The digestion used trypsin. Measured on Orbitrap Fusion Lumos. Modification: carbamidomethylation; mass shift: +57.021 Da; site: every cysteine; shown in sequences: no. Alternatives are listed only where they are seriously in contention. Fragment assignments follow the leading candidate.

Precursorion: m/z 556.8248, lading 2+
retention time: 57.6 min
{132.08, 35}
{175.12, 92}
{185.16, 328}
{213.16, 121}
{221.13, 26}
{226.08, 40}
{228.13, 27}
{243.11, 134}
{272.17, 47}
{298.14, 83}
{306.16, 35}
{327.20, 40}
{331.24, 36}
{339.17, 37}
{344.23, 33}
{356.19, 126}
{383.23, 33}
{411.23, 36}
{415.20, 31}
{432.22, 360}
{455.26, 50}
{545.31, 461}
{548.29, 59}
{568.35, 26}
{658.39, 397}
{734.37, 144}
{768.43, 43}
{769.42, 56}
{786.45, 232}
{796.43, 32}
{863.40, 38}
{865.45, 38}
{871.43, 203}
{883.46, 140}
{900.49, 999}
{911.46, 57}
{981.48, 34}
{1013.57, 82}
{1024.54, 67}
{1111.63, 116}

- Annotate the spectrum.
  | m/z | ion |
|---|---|
| 175.12 | y1 |
| 185.16 | a2 |
| 213.16 | b2 |
| 228.13 | int. IN |
| 243.11 | int. NQ |
| 327.20 | b3 |
| 356.19 | int. INQ |
| 415.20 | y4-NH3 |
| 432.22 | y4 |
| 455.26 | b4 |
| 545.31 | y5 |
| 568.35 | b5 |
| 658.39 | y6 |
| 768.43 | y7-H2O |
| 769.42 | y7-NH3 |
| 786.45 | y7 |
| 883.46 | y8-NH3 |
| 900.49 | y8 |
| 1013.57 | y9 |

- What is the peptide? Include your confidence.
  VINQLIGAER, confident